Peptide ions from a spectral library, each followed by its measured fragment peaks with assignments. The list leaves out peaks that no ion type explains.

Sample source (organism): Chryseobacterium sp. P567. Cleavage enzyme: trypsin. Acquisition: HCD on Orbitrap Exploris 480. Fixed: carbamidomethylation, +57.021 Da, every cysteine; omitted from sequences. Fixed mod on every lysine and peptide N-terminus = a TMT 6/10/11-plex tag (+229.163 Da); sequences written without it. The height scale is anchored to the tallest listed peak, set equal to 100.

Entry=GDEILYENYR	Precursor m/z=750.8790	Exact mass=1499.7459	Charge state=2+
Ion m/z	Height	Ion
112.087	9	imm R-NH3
136.076	77	imm Y
157.108	2	y1-H2O
158.092	18	y1-NH3
175.119	56	y1
226.082	3	internal-EN-H2O
230.170	36	whole tag
244.093	5	internal-EN
245.076	2	internal-DE
249.159	4	internal-LY-CO
250.118	10	internal-NY-CO
259.197	5	a1
265.118	3	internal-YE-CO
277.154	4	internal-LY
278.113	4	internal-NY
287.191	9	b1
293.113	8	internal-YE
321.156	18	y2-NH3
338.182	12	y2
389.145	2	internal-YEN-H2O
402.218	55	b2
406.197	3	internal-LYE
407.156	6	internal-YEN
435.198	16	y3-NH3
452.225	43	y3
503.266	14	a3
531.261	58	b3
564.240	4	y4-NH3
581.267	9	y4
616.351	16	a4
644.345	77	b4
727.303	5	y5-NH3
729.435	14	a5
741.874	14	precursor-H2O++
744.331	20	y5
757.429	100	b5
840.386	3	y6-NH3
857.414	24	y6
892.499	7	a6
920.491	46	b6
970.498	27	y7
1021.540	7	a7
1049.534	44	b7
1081.524	4	y8-H2O
1099.541	54	y8
1135.584	5	a8
1145.569	2	b8-H2O
1163.577	29	b8
1197.544	2	y9-NH3
1214.567	11	y9
Confidence: high, 99%